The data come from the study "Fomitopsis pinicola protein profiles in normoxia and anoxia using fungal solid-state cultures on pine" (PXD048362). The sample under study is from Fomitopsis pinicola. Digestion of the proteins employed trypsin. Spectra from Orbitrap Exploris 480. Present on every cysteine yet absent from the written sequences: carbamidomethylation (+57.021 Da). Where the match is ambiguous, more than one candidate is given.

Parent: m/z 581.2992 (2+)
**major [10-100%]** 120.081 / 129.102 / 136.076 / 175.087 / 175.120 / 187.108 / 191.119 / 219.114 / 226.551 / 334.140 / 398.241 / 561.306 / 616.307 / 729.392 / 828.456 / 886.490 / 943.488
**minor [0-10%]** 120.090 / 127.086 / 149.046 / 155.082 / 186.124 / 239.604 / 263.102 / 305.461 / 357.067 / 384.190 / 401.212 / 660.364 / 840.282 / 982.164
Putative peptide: AFDVLTNPER 0.99
Modifications: none | Molecular formula: C51H80N14O17 | Monoisotopic mass: 1160.5826 Da | Measured neutral mass: 1160.584 Da
Assigned peaks: imm(F) 120.081, y6 729.392, a2 191.119, y8 943.488, b3 334.140, y1 175.120, y5 616.307, b2 219.114, y7 828.456, y3 401.212, y3-NH3 384.190, internal FD 263.102